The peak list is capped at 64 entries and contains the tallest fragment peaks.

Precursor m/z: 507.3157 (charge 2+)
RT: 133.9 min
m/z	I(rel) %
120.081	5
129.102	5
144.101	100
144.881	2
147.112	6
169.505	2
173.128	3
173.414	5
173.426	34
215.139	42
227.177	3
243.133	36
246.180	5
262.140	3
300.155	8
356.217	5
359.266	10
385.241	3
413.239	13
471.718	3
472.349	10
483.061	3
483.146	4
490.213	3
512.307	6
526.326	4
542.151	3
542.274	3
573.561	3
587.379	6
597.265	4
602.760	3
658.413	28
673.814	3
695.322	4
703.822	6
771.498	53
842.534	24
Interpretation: ELLAILVDK
Match confidence: almost certain, 98%
Modifications: none; Elemental formula: C47H84N10O14; Matched intensity: 40%; Bond coverage: 5 of 8; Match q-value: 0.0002; Species: Enterocloster citroniae; Precursor neutral mass: 1012.617 Da
Ions assigned: 129.102 y1-18; 147.112 y1; 215.139 a2; 243.133 b2; 262.140 y2; 356.217 b3; 587.379 y5; 658.413 y6; 771.498 y7

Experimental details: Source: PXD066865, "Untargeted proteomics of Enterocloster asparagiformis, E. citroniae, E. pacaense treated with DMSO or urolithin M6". The sample was digested using trypsin. The mass spectrometer was Orbitrap Fusion.